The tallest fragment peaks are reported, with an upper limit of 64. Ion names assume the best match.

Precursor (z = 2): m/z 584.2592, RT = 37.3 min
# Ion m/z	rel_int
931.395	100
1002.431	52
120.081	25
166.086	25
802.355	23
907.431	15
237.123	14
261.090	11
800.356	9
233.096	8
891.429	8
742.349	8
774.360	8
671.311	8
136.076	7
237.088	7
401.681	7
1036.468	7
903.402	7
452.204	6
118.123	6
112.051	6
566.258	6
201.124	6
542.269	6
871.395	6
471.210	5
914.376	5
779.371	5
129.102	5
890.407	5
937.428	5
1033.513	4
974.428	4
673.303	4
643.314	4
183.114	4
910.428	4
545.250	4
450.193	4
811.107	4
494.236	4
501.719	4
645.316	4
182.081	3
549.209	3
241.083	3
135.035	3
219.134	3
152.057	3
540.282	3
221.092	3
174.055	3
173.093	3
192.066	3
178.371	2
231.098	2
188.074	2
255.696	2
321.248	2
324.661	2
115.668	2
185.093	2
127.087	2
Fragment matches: {"y1+ +F": 166.086, "y2+ +A": 237.123, "y6+": 779.371, "y7+ +Q": 907.431, "y8+ +E": 1036.468, "b2+ +ME": 261.090, "b4+ +QR": 545.250, "b5+ +Q": 673.303, "b6+ +E": 802.355, "b6++": 401.681, "b7+ +E": 931.395, "b8+ +A": 1002.431, "b8++": 501.719, "y7-NH3+": 890.407, "b7-NH3+": 914.376, "a2+": 233.096, "a5+": 645.316, "a6+": 774.360, "a7+": 903.402, "int. EQRQ": 542.269, "Imm-F": 120.081}
Best candidate: MEQRQEEAF
Posterior probability: 99%
Mods: none; Elemental formula: C48H74N14O18S; Matched intensity: 65%; Protein's organism: Homo sapiens; Stretches of unproven order: none

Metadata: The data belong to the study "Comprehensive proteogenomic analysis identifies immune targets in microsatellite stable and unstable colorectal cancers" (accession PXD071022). Sample: Homo sapiens. Sample details: material: primary tumor tissue (large intestine); clinical group: colorectal adenocarcinoma; extract: HLA class I peptides (W6/32 immunoprecipitation). The workflow contained no protease digestion step. The mass spectrometer used for acquisition was Orbitrap Ascend.